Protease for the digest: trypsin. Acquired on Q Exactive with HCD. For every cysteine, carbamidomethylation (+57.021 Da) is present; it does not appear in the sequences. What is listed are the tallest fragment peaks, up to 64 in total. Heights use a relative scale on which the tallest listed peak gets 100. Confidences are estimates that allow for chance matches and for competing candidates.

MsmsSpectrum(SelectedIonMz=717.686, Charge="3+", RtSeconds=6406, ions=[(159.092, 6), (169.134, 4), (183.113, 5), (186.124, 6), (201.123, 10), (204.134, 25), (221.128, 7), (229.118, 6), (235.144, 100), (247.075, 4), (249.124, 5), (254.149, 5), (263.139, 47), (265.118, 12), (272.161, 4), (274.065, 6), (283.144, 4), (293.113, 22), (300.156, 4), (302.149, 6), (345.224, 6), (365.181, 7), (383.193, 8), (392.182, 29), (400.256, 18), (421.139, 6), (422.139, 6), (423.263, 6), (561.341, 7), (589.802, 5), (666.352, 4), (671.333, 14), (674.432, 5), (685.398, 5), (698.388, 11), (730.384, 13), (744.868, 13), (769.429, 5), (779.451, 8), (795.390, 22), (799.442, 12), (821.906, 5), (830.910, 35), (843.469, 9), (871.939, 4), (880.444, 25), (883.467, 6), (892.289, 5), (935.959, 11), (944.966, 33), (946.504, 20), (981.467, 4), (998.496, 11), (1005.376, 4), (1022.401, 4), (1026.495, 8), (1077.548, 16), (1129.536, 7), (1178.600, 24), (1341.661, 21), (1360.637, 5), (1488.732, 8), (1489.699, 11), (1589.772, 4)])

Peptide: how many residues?
A total of 18 residues.

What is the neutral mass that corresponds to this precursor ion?
Evaluating 3 × (m/z − 1.00728) gives 2150.036 Da.

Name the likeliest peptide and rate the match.
VYEVATFYTMFNREPVGK
Estimated probability: 90%
Close rivals: nothing close

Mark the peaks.
235.144 a2
263.139 b2
830.910 y14++
944.966 y16++
392.182 b3
880.444 y15++
204.134 y2
1178.600 y10
795.390 y13++
293.113 int YE
1341.661 y11
946.504 y8
400.256 y4
1077.548 y9
671.333 y11++
744.868 y12++
265.118 int YT
799.442 y7
935.959 y16-H2O++
201.123 int EV-CO
1488.732 y12
1026.495 y17++
383.193 int EPVG
221.128 int TF-CO
229.118 int EV
186.124 y2-H2O
685.398 y6
589.802 y10++
254.149 int PVG
249.124 int TF
821.906 y14-H2O++
1589.772 y13
272.161 int VAT
300.156 int EVA
871.939 y15-NH3++

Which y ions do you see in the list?
y2, y4, y6, y7, y8, y9, y10, y11, y12, y13, y14, y15, y16 and y17.

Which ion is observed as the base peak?
Ion: a2. m/z: 235.144. Corresponds to the first 2 residues (VY), charge 1+, minus CO.